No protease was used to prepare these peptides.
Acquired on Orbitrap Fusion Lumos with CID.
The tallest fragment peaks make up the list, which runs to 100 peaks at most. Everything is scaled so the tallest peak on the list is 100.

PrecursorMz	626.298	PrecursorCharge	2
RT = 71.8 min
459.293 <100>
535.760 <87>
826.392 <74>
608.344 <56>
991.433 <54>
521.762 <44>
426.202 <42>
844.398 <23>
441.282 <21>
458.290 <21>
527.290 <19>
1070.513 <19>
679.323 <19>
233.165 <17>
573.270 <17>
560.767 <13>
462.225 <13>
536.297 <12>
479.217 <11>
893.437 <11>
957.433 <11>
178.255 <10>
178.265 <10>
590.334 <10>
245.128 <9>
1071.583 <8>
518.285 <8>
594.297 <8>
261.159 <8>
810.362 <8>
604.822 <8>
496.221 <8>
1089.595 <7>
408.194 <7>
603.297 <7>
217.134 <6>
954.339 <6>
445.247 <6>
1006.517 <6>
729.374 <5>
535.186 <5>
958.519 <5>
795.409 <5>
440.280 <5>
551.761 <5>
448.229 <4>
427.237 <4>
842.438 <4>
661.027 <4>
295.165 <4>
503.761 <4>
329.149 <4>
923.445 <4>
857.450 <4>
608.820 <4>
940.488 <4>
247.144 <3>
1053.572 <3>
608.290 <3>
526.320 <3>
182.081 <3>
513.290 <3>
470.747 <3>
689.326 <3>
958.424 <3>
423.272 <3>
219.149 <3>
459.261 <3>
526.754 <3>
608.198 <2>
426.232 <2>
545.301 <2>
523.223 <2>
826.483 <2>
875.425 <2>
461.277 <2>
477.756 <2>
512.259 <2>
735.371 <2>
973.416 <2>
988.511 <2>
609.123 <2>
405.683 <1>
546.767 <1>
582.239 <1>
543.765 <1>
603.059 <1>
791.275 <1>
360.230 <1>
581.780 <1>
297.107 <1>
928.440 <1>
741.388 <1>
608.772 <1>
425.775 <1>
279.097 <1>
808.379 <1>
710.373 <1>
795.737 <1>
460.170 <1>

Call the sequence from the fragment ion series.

The precursor is at m/z 626.298, its charge is 2+, and its neutral mass is 1250.581 Da.

Start at 19.018 (water plus a proton) and follow the y series from the C-terminus:
y1 182.081: +163.063 = Y
y2 329.149: +147.068 = F
y3 426.202: +97.053 = P
y4 573.270: +147.068 = F
y5 729.374: +156.104 = R
y6 844.398: +115.024 = D
y7 991.433: +147.035 = M(+15.99)
Last y ion to whole peptide (MH+): 260.16 = a gap that could be F + L/I

The b ions, taken from the N-terminus, build up from a proton (1.007):
b2 261.159: +260.152 = a gap that could be F + L/I
b3 408.194: +147.035 = M(+15.99)
b4 523.223: +115.029 = D
b5 679.323: +156.100 = R
b6 826.392: +147.069 = F
b7 923.445: +97.053 = P
b8 1070.513: +147.068 = F
MH+ minus water minus the last b ion: 163.07 = Y

From these steps alone: [260.152]M[Oxidation]DRFPFY.

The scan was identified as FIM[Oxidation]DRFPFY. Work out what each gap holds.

FI weighs 260.152, for the gap of 260.152.
Its calculated mass is 1250.579 Da, and the precursor gives 1250.581.

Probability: 0.99
Peaks accounted for: 182.081 [y1], 217.134 [int FP-CO], 233.165 [a2], 245.128 [int FP], 261.159 [b2], 329.149 [y2], 408.194 [b3], 426.202 [y3], 462.225 [b7²⁺], 496.221 [y7²⁺], 523.223 [b4], 526.754 [b8-H2O²⁺], 535.760 [b8²⁺], 573.270 [y4], 594.297 [prec-CH4SO²⁺], 679.323 [b5], 729.374 [y5], 808.379 [b6-H2O], 826.392 [b6], 844.398 [y6], 923.445 [b7], 973.416 [y7-H2O], 991.433 [y7], 1006.517 [b8-CH4SO], 1070.513 [b8]